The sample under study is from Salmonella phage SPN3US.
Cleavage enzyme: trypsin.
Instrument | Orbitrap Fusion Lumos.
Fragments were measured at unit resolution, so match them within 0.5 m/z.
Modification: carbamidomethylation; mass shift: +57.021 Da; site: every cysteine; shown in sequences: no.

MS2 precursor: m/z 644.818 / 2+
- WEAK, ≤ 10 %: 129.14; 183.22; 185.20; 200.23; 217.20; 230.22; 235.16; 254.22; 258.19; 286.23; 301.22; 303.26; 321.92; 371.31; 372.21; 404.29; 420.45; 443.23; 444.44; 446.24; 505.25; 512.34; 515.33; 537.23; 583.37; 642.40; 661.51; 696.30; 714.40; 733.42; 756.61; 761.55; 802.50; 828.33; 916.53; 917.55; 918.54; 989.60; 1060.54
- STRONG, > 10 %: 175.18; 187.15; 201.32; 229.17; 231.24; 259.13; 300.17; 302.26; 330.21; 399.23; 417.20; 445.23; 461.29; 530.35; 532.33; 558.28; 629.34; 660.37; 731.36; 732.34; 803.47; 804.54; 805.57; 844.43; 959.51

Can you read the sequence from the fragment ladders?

Precursor: m/z 644.818; charge: 2+; neutral mass: 1287.621 Da.

The y ladder begins at 19.018 (water plus a proton) and is read from the C-terminus:
y1 175.18: +156.16 = R
y2 303.26: +128.08 = K/Q
y3 404.29: +101.03 = T
y4 461.29: +57.00 = G
y5 532.33: +71.04 = A
y6 660.37: +128.04 = K/Q
y7 731.36: +70.99 = A
y8 844.43: +113.07 = L/I
y9 959.51: +115.08 = D
From the end of the y ladder to the whole peptide (MH+): 329.12 = an unresolved gap

b series, N-terminal residue first, counted from a proton (1.007):
b2 259.13: +258.12 = a gap consistent with E + E
b3 330.21: +71.08 = A
b4 445.23: +115.02 = D
b5 558.28: +113.05 = L/I
b6 629.34: +71.06 = A
b8 828.33: +198.99 = possibly A + K/Q (order not shown)

So far the sequence reads [258.12]ADLA(K/Q)AGT(K/Q)R, with masses in place of the unread parts. Any L could be I.

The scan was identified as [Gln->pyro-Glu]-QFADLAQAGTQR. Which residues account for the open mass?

- [Gln->pyro-Glu]-QF: calculated 258.100, observed 258.12
Peptide mass: 1287.621 Da (calculated).

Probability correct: 99%
Assigned peaks: {"445.23": "b4", "731.36": "y7", "660.37": "y6", "532.33": "y5", "461.29": "y4", "558.28": "b5", "330.21": "b3", "530.35": "a5", "844.43": "y8", "175.18": "y1", "417.20": "a4", "732.34": "y7 13C", "259.13": "b2", "231.24": "a2", "302.26": "a3", "629.34": "b6", "959.51": "y9", "714.40": "y7-NH3", "404.29": "y3", "642.40": "y6-H2O", "303.26": "y2", "661.51": "y6 13C", "446.24": "b4 13C", "828.33": "b8", "515.33": "y5-NH3", "443.23": "y4-H2O", "286.23": "y2-NH3"}